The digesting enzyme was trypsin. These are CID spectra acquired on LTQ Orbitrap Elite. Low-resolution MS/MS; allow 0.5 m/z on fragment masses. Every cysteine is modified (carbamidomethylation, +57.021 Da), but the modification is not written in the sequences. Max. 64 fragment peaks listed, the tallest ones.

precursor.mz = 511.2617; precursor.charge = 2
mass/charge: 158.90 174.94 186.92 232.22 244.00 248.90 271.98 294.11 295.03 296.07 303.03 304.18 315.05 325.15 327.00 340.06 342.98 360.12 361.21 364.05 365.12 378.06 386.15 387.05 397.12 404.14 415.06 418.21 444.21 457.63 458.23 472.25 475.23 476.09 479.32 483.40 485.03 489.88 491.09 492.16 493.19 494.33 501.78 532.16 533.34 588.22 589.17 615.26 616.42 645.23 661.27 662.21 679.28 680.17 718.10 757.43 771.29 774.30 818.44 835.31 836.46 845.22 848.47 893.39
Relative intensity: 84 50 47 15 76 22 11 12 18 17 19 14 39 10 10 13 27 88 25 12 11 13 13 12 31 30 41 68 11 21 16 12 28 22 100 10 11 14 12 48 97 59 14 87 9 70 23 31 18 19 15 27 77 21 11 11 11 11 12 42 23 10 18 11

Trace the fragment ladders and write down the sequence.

The 2+ precursor at m/z 511.2617 corresponds to a neutral mass of 1020.509 Da.

y series, read from the C-terminus, starting from water plus a proton (19.018):
y2 303.03: +284.01 = a gap (could be F + H, or H + M(+15.99), or K/Q + R, in either order)
y3 360.12: +57.09 = G
y4 475.23: +115.11 = D
y5 532.16: +56.93 = G
y6 679.28: +147.12 = maybe F, or M(+15.99)
y(n) 835.31: +156.03 = a gap (could be R, or G + V, in either order)
MH+ exceeds the last y ion by 186.21, corresponding to a gap (could be W, or A + D, or E + G, or S + V, in either order)

Stepping through the b ions from the N-terminus, beginning from a proton (1.007):
b(n) 186.92: +185.91 = a gap (could be W, or A + D, or E + G, or S + V, in either order)
b(n) 244.00: +57.08 = G
b(n) 662.21: +418.21 = residues not identified by this step
Between the last b ion and the whole peptide (MH+ - H2O): 341.30 = residues not identified by this step

b 244.00 plus y 679.28 differs from the neutral mass plus two protons by 99.24 = V

Together the steps give <185.91>GV<147.12>GDG<284.01>, with each open stretch written as its mass.

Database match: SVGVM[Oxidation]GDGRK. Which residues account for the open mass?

- SV: calculated 186.100, observed 185.91
- M[Oxidation]: calculated 147.035, observed 147.12
- RK: calculated 284.196, observed 284.01
Its calculated mass is 1020.502 Da, and the precursor gives 1020.509.

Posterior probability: 99%
Labelled peaks: 360.12: y3, 532.16: y5, 158.90: a2, 679.28: y6, 244.00: b3, 418.21: y8++, 186.92: b2, 835.31: y8, 315.05: a4, 475.23: y4, 662.21: b7, 361.21: y3 13C, 836.46: y8 13C, 680.17: y6 13C, 303.03: y2, 340.06: y6++, 325.15: b4-H2O, 533.34: y5 13C